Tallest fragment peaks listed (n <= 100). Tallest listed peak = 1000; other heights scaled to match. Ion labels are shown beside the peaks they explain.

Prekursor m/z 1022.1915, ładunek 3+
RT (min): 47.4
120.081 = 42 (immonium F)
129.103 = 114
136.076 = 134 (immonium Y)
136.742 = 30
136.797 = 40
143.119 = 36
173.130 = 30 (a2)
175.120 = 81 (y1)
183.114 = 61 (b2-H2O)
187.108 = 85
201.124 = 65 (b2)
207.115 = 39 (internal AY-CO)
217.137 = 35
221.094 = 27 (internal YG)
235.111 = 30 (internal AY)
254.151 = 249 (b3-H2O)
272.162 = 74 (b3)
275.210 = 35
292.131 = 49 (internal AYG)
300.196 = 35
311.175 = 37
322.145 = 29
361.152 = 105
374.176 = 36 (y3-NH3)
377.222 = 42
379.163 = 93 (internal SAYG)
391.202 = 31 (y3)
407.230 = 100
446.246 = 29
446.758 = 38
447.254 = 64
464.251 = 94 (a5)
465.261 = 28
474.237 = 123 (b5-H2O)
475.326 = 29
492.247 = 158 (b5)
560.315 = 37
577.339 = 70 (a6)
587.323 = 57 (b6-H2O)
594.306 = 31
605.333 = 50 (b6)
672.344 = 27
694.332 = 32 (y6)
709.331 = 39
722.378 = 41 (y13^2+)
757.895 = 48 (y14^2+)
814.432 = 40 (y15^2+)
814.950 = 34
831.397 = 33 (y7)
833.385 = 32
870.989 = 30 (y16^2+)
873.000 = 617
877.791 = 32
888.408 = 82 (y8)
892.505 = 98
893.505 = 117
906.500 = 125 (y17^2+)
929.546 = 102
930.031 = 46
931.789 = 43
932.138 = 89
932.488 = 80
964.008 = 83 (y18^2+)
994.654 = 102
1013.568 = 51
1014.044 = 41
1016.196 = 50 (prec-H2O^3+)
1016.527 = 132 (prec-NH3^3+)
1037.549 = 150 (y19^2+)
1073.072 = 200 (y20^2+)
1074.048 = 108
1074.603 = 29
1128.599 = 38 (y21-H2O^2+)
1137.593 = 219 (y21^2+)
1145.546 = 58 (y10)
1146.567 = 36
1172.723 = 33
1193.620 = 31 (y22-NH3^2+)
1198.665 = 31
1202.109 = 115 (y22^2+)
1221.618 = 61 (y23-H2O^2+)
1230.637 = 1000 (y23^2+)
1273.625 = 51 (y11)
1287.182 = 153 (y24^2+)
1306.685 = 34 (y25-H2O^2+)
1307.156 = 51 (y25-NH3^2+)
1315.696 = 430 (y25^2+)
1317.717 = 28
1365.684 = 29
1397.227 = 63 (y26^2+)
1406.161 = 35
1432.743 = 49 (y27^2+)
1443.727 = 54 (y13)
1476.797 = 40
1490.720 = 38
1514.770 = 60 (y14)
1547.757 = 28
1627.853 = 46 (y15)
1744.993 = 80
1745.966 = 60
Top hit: LSAYGIGEEAFDAIIAGLKEKGHTAMSER
Posterior probability: 99%
Competing matches: none in contention
Mods: none
Elemental formula: C134H214N36O44S
Matched intensity: 62%
Backbone bonds with an ion: 22 of 28
Measured neutral mass: 3063.553 Da

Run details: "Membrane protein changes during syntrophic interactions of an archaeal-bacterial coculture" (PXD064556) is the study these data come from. Species in the dataset: Nitratidesulfovibrio vulgaris str. Hildenborough and Methanococcus maripaludis S2. Sample details: material: whole cells; medium: CCMA medium, anaerobic, 37 °C; time: stationary phase. The peptides come from proteins digested with trypsin. Fragmentation was carried out by HCD, with Orbitrap Exploris 480 as the instrument.